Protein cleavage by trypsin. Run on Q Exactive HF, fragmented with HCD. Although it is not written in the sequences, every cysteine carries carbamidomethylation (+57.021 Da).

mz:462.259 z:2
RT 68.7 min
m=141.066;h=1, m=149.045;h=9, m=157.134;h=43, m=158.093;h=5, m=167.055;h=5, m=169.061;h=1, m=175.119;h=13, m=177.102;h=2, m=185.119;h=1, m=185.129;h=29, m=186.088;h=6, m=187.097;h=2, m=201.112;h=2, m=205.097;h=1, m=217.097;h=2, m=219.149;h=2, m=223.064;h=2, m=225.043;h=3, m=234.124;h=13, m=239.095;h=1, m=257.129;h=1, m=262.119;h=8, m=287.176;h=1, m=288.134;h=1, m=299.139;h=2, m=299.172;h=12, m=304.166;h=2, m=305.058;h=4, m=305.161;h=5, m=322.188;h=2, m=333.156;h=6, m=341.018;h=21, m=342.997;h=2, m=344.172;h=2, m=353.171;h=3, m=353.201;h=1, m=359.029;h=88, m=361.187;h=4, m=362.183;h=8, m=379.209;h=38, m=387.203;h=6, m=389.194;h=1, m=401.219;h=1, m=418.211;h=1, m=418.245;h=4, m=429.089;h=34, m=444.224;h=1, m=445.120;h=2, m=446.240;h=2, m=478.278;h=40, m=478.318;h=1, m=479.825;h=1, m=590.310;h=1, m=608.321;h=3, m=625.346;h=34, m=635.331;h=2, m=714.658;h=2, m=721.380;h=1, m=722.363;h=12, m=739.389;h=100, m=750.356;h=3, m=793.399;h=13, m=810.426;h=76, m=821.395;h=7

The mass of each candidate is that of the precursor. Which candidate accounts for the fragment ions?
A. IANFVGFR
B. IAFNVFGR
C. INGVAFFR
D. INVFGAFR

It's A: IANFVGFR.

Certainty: firm
Matched peaks: {"157.134": "a2", "158.093": "y1-NH3", "175.119": "y1", "177.102": "int(GF-CO)", "185.129": "b2", "186.088": "int(AN)", "205.097": "int(GF)", "234.124": "int(NF-CO)", "262.119": "int(NF)", "299.172": "b3", "304.166": "int(FVG)", "305.161": "y2-NH3", "322.188": "y2", "333.156": "int(ANF)", "361.187": "int(NFV)", "362.183": "y3-NH3", "379.209": "y3", "418.211": "int(NFVG)", "418.245": "a4", "446.240": "b4", "478.278": "y4", "608.321": "y5-NH3", "625.346": "y5", "722.363": "y6-NH3", "739.389": "y6", "793.399": "y7-NH3", "810.426": "y7"}